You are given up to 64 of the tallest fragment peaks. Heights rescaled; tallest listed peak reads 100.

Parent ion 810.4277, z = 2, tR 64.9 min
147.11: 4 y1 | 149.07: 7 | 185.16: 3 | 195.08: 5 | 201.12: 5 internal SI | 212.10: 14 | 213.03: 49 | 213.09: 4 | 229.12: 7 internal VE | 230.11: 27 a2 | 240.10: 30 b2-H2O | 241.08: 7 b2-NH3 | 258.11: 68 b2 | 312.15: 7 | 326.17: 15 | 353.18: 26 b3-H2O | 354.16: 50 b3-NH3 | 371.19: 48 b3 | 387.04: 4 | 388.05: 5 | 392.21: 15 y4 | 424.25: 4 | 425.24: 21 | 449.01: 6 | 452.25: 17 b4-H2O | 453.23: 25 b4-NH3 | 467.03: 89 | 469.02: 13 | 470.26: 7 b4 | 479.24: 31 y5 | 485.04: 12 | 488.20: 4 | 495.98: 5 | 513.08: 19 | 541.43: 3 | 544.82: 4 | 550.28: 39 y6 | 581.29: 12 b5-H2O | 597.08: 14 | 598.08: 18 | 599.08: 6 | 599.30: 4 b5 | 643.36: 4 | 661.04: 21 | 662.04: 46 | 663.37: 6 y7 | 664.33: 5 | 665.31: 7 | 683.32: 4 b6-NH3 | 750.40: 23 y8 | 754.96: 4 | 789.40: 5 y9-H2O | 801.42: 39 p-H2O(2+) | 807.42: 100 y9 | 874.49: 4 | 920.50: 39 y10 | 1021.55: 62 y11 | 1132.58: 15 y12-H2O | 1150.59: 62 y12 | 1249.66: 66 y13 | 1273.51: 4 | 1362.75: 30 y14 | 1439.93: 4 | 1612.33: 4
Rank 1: QEIVETIGSIASSGTK
Conf.: 99%
Mods: none
Chemical formula: C68H118N18O27
Theoretical neutral mass: 1618.8414 Da
Explained intensity: 67%
Source protein: Chaperone protein HtpG (htpG, A0A2K8U5H4)

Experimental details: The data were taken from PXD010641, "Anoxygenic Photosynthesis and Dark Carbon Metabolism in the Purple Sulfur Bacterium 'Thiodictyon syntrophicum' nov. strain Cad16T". Source organism: Candidatus Thiodictyon syntrophicum str. Cad16. The sample: strain: Cad16T; genome: GCA_002813775.1; material: cells from in situ dialysis bag culture; medium: autotrophic Pfennig's medium II; setting: Lake Cadagno chemocline, in situ. Protease for the digest: trypsin. Mass spectrometer Q Exactive, fragmentation HCD.